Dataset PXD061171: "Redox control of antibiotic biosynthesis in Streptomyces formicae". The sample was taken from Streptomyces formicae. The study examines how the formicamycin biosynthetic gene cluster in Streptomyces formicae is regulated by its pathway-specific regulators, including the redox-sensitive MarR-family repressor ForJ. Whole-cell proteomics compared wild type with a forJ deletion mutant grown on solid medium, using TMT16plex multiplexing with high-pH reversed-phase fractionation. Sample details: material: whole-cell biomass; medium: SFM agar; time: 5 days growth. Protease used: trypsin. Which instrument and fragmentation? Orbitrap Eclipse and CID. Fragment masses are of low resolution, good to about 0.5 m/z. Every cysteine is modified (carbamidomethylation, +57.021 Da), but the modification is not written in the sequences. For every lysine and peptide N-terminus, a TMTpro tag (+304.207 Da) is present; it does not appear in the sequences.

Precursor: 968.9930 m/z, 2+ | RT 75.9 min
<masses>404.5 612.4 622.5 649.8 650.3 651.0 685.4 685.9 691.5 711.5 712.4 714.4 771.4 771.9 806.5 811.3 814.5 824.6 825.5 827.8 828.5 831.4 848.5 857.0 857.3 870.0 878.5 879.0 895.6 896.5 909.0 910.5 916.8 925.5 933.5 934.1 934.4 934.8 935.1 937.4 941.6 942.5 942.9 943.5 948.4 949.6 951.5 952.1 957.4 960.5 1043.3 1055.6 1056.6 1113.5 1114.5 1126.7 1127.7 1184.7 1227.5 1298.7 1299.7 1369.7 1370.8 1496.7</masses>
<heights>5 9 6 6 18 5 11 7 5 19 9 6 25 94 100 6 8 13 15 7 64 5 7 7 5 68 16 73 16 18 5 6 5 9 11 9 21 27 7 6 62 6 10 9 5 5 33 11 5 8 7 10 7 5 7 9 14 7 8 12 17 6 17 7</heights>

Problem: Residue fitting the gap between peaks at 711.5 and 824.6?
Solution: The two peaks differ by 113.1; this matches leucine or isoleucine (L/I), residue mass 113.1.

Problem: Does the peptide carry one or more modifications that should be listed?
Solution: The answer is no.

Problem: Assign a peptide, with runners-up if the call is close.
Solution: HGLVLACAGDAGDLTY [0.99]

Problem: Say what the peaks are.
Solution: y_8 at 811.3, y_11 at 1113.5, b_3 at 612.4, b_4 at 711.5, b_5 at 824.6, b_6 at 895.6, b_7 at 1055.6, b_8 at 1126.7, b_10 at 1298.7, b_11 at 1369.7, b_11²⁺ at 685.4, b_13²⁺ at 771.4, b_5-H2O at 806.5, b_15²⁺ or b_6-NH3 at 878.5, b_4 iso1 at 712.4, b_7 iso1 at 1056.6

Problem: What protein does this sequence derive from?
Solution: Protein containing aminopeptidase domain (KY5_0152c, A0A291Q0F9), residues 236 to 251.